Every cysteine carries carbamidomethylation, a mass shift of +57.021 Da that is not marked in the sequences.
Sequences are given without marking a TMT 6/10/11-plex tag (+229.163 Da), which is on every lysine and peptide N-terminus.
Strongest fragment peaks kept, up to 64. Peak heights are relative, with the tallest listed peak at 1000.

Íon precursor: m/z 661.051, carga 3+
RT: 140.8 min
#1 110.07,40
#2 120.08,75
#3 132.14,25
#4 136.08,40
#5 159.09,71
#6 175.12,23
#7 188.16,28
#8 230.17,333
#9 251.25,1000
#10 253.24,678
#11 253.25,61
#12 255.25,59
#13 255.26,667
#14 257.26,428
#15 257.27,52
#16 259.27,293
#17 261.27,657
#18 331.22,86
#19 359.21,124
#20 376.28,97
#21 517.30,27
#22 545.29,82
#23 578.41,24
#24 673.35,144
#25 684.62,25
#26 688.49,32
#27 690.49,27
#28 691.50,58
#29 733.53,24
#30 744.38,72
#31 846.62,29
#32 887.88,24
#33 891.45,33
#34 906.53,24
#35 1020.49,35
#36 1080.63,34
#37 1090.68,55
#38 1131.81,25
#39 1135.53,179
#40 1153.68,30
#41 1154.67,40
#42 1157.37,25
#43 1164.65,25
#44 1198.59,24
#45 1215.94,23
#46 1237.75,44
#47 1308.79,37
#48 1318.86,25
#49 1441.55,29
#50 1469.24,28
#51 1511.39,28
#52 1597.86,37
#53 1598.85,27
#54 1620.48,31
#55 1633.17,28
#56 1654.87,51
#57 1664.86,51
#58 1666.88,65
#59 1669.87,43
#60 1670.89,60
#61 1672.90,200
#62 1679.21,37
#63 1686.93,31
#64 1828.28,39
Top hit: EWQAFEDLKK
Reliability: confident, 99%
Also possible: none
PTMs: only the fixed ones | Calculated monoisotopic mass: 1980.1289 Da | Cleavages seen: 9 of 9 | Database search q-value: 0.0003 | Protein match: Dynein heavy chain, axonemal (MGAL_10B085544, A0A8B6FT09) | Protein's organism: Mytilus galloprovincialis
Fragment ions:
m/z 230.17: whole tag
m/z 1135.53: b7
m/z 673.35: b3
m/z 359.21: b1
m/z 376.28: y1
m/z 331.22: a1
m/z 545.29: b2
m/z 120.08: immonium F
m/z 744.38: b4
m/z 159.09: immonium W
m/z 1090.68: y5
m/z 1237.75: y6
m/z 1308.79: y7
m/z 1020.49: b6
m/z 891.45: b5
m/z 846.62: y3
m/z 517.30: a2
m/z 733.53: y2

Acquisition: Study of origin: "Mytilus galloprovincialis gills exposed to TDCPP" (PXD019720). The sample originates from Mytilus galloprovincialis. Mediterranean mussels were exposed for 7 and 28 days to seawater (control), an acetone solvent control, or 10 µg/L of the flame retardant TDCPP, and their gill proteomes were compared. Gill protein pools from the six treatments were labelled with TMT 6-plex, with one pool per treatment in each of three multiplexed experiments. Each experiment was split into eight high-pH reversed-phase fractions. Recorded for this sample: run type: fraction series; material: gills; mixed conditions: control, solvent control (acetone) and TDCPP 10 µg/L at 7 and 28 days; extract: high pH reversed-phase peptide fraction; fraction: fraction 5. Cleaved with trypsin. MS used: LTQ Orbitrap Elite.